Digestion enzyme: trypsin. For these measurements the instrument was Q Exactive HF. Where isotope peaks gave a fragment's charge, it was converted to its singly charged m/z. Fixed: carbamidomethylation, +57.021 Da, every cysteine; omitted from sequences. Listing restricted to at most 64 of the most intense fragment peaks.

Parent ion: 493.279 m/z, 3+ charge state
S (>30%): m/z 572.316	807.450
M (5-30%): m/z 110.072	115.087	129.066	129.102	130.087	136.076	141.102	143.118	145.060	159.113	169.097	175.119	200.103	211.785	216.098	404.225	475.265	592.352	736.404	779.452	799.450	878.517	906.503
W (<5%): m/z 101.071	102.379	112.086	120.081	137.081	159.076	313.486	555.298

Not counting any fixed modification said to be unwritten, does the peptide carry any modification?
None.

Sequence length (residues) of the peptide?
16 amino acid residues.

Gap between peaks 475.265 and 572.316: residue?
For a gap of 97.051, the match is proline (P), with residue mass 97.053.

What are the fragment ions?
175.119 (y1+ +R), 404.225 (y4+ +SAA), 475.265 (y5+ +A), 572.316 (y6+ +P), 799.450 (y9+ +GAV), 592.352 (b6+), 736.404 (b8+ +SG), 807.450 (b9+ +A), 906.503 (b10+ +V), 555.298 (y6-NH3+), 779.452 (a9+), 878.517 (a10+), 101.071 (internal-GA-CO), 129.066 (internal-GA), 141.102 (internal-AP-CO), 145.060 (internal-SG), 159.076 (internal-AS), 169.097 (internal-AP), 216.098 (internal-SGA), 112.086 (immonium R-NH3)

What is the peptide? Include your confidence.
RAPPAVSGAVPASAAR (confident, 99%)

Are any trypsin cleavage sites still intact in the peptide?
No cut occurred after R1, so the count is 1.

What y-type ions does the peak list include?
y1, y4, y5, y6 and y9.